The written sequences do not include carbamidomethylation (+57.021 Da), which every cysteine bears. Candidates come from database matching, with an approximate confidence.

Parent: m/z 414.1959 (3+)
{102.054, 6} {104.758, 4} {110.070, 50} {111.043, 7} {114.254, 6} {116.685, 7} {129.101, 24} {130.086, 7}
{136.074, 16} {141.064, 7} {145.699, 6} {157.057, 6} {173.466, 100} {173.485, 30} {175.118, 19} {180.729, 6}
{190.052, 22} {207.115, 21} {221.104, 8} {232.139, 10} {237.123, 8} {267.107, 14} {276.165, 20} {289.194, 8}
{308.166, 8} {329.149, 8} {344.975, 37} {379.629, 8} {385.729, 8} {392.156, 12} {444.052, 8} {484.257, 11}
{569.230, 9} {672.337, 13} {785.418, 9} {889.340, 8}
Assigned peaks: 175.12 -> y1; 276.17 -> y2; 207.12 -> y3++; 484.26 -> y4; 672.34 -> y6; 785.42 -> y7; 308.17 -> y8+++; 190.05 -> b1; 569.23 -> b4; 392.16 -> b3-CH4SO; 102.05 -> imm. E; 110.07 -> imm. H
Potential peptides: {"[Acetyl]-M[Oxidation]EHLSTAHTR": "99%"}
Modifications: acetylation on the N-terminus and oxidation on M1
Precursor error: -0.6 ppm
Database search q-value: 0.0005
Residues whose order the peaks leave open: S5-T6

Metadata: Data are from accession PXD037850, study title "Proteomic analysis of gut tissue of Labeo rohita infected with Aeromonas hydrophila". The sample under study is from Labeo rohita. Sample details: material: intestine tissue; treatment: vehicle (PBS injection); time: 48 hours post infection. The digesting enzyme was trypsin. Instrument: Orbitrap Fusion (fragmentation by HCD).